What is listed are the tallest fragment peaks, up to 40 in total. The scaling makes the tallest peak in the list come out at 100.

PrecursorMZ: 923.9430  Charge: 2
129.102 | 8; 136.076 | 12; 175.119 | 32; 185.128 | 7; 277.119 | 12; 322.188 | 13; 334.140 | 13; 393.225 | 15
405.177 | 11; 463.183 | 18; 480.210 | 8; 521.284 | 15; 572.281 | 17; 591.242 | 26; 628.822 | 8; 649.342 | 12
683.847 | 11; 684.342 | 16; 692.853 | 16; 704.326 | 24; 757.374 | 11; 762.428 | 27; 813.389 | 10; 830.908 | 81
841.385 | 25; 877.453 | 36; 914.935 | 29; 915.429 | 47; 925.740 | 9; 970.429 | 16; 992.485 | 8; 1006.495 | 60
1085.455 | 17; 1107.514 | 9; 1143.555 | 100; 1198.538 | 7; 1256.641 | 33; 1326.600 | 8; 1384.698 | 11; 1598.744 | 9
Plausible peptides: {"ADFEQLHEDLQQAFR": "99%"}
Elemental formula: C81H119N23O27
Bond coverage: 13 of 14
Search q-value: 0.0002
Species: Drosophila melanogaster
Neutral mass: 1845.871 Da
Fragment ions:
mz,ion
175.119,y1
277.119,int. FE
322.188,y2
334.140,b3
393.225,y3
405.177,int. FEQ
463.183,b4
521.284,y4
572.281,y9^2
591.242,b5
628.822,y10^2
649.342,y5
683.847,y11-H2O^2
684.342,y11-NH3^2
692.853,y11^2
704.326,b6
757.374,y12^2
762.428,y6
813.389,a7
830.908,y13^2
841.385,b7
877.453,y7
914.935,precursor-H2O^2
915.429,precursor-NH3^2
970.429,b8
1006.495,y8
1085.455,b9
1143.555,y9
1198.538,b10
1256.641,y10
1326.600,b11
1384.698,y11

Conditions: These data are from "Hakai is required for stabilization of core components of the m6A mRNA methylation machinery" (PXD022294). The sample comes from Drosophila melanogaster. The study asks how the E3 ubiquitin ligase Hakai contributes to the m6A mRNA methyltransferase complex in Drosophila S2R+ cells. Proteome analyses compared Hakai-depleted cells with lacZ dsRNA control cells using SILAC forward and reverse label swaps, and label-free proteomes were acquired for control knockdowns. Conditions of this sample: strain: S2R+; material: cells; silac mix: Hakai knockdown (heavy) vs lacZ control knockdown (light), forward. The peptides come from proteins digested with trypsin. Tandem mass spectra were obtained on Q Exactive Plus by means of HCD fragmentation.